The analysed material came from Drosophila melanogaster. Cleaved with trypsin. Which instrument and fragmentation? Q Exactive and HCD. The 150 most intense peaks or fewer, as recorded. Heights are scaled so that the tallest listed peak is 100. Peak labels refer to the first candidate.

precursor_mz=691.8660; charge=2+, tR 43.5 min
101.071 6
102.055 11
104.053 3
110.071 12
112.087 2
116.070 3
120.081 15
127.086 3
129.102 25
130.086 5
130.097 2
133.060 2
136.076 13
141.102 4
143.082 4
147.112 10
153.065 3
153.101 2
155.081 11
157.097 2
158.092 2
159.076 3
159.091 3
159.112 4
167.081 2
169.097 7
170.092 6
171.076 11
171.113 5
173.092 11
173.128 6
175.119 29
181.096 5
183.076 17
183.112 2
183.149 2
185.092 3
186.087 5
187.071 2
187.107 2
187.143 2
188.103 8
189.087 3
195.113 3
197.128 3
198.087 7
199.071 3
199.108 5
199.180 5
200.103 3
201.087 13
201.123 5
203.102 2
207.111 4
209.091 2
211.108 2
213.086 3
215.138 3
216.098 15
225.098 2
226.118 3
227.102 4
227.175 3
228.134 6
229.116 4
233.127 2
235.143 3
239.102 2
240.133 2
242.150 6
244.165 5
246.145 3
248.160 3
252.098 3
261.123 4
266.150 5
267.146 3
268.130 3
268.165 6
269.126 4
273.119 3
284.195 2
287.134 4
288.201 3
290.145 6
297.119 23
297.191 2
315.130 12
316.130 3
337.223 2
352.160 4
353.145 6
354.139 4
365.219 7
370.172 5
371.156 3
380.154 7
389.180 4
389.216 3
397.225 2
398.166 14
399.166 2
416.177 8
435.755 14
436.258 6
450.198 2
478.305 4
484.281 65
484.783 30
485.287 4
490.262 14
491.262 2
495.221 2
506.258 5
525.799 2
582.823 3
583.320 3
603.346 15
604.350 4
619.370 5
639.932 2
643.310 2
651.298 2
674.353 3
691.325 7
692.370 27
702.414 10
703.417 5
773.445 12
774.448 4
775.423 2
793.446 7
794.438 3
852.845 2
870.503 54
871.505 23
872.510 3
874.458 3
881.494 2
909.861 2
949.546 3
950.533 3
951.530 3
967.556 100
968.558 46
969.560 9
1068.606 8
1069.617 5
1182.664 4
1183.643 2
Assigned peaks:
mz,ion
175.119,y1
290.145,y2
389.216,y3
490.262,y4
603.346,y5
702.414,y6
773.445,y7
870.503,y8
435.755,y8++
967.556,y9
484.281,y9++
1068.606,y10
201.087,b2
315.130,b3
416.177,b4
158.092,y1-NH3
273.119,y2-NH3
949.546,y9-H2O
950.533,y9-NH3
525.799,y10-H2O++
582.823,y11-H2O++
183.076,b2-H2O
297.119,b3-H2O
398.166,b4-H2O
495.221,b5-H2O
102.055,a1
173.092,a2
287.134,a3
141.102,PA-CO internal
169.097,PA internal
171.113,AV internal
173.128,TV-CO internal
181.096,TP-H2O internal
183.112,TV-H2O internal
186.087,AN internal
187.143,IT-CO internal
188.103,NT-CO internal
195.113,PP internal
197.128,IT-H2O internal
198.087,NT-H2O internal
199.108,TP internal
201.123,TV internal
215.138,IT internal
216.098,NT internal
266.150,PPA internal
268.165,PAV internal
284.195,AVI internal
365.219,PPAV internal
478.305,PPAVI internal
112.087,R-NH3 immonium
316.130,b3 isotope
399.166,b4-H2O isotope
436.258,y8++ isotope
484.783,y9++ isotope
485.287,y9++ 2nd isotope
491.262,y4 isotope
583.320,y11-H2O++ isotope
604.350,y5 isotope
703.417,y6 isotope
774.448,y7 isotope
871.505,y8 isotope
872.510,y8 2nd isotope
951.530,y9-NH3 isotope
968.558,y9 isotope
969.560,y9 2nd isotope
1069.617,y10 isotope
ID: EANTPPAVITVDR (prob. 0.99)
Modified residues: none
Monoisotopic mass: 1381.7201 Da
Mass error: -1.9 ppm
Backbone bonds with an ion: 11 of 12
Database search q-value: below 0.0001
Neutral mass: 1381.717 Da